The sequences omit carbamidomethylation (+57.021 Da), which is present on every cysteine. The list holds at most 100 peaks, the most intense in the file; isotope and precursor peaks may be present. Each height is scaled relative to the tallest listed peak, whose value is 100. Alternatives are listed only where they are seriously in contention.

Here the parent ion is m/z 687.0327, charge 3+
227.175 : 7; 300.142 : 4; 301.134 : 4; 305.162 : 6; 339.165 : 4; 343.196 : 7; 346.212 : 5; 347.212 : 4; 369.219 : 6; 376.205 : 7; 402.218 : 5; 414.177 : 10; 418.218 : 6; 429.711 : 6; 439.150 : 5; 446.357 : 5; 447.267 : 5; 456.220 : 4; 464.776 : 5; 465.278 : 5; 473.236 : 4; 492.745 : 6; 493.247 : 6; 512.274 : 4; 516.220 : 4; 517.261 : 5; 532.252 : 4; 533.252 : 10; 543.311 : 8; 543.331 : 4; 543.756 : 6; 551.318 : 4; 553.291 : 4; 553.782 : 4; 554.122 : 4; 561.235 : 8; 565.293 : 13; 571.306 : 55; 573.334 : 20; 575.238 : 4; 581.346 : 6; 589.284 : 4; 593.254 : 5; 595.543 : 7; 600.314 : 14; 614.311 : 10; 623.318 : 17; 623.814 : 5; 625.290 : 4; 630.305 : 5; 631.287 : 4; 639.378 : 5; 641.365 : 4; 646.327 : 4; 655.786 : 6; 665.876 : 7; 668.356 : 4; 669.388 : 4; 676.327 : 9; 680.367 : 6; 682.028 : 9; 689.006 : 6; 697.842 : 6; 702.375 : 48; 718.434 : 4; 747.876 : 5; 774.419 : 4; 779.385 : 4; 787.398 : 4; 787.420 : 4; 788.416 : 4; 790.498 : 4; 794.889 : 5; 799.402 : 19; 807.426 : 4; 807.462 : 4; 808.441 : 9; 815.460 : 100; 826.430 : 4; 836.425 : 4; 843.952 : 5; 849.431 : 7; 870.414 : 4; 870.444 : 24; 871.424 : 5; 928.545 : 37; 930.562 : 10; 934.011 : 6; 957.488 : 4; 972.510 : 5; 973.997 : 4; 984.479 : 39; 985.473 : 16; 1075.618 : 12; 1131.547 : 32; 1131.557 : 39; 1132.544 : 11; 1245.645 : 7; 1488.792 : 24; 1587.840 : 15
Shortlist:
1. KDDIVPMANFILENIAQK (0.99)
Mods: none
Molecular formula: C92H151N23O28S
Monoisotopic mass: 2058.0820 Da
Precursor error: -2.8 ppm
Matched intensity: 54%
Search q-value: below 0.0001
Protein's organism: Flavobacterium johnsoniae
Residues the ladder does not order: K1-I4, N14-I15, A16-K18
Annotated peaks:
815.46  y7
571.31  b5
702.38  y6
984.48  b9
928.55  y8
1131.55  b10
1488.79  y13
870.44  b8
573.33  y5
799.40  b7
985.47  b9 isotope
1587.84  y14
1075.62  y9
1132.54  b10 isotope
414.18  int(PMAN)
614.31  b11-NH3++
543.31  a5
227.18  int(IL)
493.25  b9++ isotope
492.75  b9++
346.21  y3
465.28  y8++ isotope
464.78  y8++
668.36  b6
553.29  b5-H2O
957.49  y17-NH3++

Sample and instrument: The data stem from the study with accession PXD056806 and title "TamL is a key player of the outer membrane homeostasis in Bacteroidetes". The material is from Flavobacterium johnsoniae. Outer membrane or OMV proteins digested by FASP with trypsin; nanoLC (C18 Aurora 25 cm, 60 min gradient) on timsTOF Pro with DDA-PASEF. Digestion protease: trypsin. MS/MS acquired on timsTOF Pro.